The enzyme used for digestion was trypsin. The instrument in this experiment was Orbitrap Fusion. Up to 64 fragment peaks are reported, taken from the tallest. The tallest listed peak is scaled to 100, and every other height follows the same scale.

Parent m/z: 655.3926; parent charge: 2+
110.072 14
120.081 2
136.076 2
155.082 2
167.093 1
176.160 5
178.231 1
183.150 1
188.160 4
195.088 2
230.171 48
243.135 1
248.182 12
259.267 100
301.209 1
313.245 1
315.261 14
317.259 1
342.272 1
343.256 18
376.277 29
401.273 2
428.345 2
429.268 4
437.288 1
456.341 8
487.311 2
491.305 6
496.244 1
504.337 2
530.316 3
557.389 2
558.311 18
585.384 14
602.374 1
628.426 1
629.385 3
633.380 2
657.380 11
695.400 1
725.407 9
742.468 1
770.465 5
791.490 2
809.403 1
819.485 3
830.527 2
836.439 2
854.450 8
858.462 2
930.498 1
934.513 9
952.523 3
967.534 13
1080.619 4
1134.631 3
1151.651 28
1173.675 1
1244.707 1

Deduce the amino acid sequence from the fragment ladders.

Neutral mass 1308.771 Da (precursor m/z 655.3926, 2+).

Beginning at water plus a proton (19.018), read the y ions from the C-terminus:
y1 376.277: +357.259 = K(+229.16)
y2 491.305: +115.028 = D
y4 725.407: +234.102 = possibly A + Y, or F + S, or H + P (order not shown)
y5 854.450: +129.043 = E
y6 967.534: +113.084 = L/I
What is left from the last y ion to MH+: 342.24 = L/I with the terminal +229.16

b series, N-terminal end first, starting from the mass of a proton (1.007):
b1 343.256: +342.249 = L/I with the terminal +229.16
b2 456.341: +113.085 = L/I
b3 585.384: +129.043 = E
b5 819.485: +234.101 = possibly A + Y, or F + S, or H + P (order not shown)
b6 934.513: +115.028 = D
What remains between the final b ion and the whole peptide (MH+, less water)? 357.25 = K(+229.16)

These steps get as far as [TMT6plex]-LLE{234.101}DK[TMT6plex], leaving the gaps open. Leu and Ile weigh the same, so both are written L.

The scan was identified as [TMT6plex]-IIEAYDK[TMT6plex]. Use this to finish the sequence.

The gap of 234.101 is AY, calculated 234.100.
The peptide's calculated mass is 1308.769 Da.

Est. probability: 0.99
Annotation:
136.076: Imm-Y
230.171: intact tag
315.261: a1
343.256: b1
376.277: y1
428.345: a2
456.341: b2
491.305: y2
557.389: a3
585.384: b3
725.407: y4
791.490: a5
819.485: b5
836.439: y5-H2O
854.450: y5
934.513: b6
967.534: y6